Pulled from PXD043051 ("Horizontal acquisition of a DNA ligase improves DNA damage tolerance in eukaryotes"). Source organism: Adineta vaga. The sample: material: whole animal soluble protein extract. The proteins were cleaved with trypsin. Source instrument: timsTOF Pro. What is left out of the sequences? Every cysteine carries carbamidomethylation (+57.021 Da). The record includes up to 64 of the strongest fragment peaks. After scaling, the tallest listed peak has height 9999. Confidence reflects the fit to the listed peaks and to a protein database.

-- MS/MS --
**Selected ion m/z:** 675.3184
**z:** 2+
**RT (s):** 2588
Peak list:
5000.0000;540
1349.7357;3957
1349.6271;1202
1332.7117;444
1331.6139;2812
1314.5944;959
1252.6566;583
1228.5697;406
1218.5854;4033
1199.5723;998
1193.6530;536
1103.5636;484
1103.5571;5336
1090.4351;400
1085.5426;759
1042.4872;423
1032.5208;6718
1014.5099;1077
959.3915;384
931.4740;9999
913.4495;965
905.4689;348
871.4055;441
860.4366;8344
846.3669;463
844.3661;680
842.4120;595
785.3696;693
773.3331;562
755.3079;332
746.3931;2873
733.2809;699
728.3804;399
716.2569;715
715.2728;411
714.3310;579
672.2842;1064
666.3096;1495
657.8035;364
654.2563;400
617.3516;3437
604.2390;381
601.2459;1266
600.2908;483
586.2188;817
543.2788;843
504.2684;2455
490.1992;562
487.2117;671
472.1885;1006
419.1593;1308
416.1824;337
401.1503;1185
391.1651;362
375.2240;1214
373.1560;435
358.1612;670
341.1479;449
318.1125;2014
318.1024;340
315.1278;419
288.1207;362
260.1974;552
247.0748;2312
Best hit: MDATANELEDIK [firm, 99%]
Modified residues: none
Monoisotopic mass: 1348.6180 Da
Mass error: +3.1 ppm
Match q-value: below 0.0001
Annotated peaks:
260.1974	y2
375.2240	y3
504.2684	y4
617.3516	y5
746.3931	y6
860.4366	y7
931.4740	y8
1032.5208	y9
1103.5571	y10
1218.5854	y11
247.0748	b2
318.1125	b3
419.1593	b4
490.1992	b5
604.2390	b6
733.2809	b7
846.3669	b8
1090.4351	b10
728.3804	y6-H2O
1014.5099	y9-H2O
1085.5426	y10-H2O
543.2788	y10-H2O^2
401.1503	b4-H2O
472.1885	b5-H2O
715.2728	b7-H2O
716.2569	b7-NH3
391.1651	a4
666.3096	precursor-H2O^2
1349.6271	precursor
288.1207	internal-DAT
315.1278	internal-ANE
358.1612	internal-LED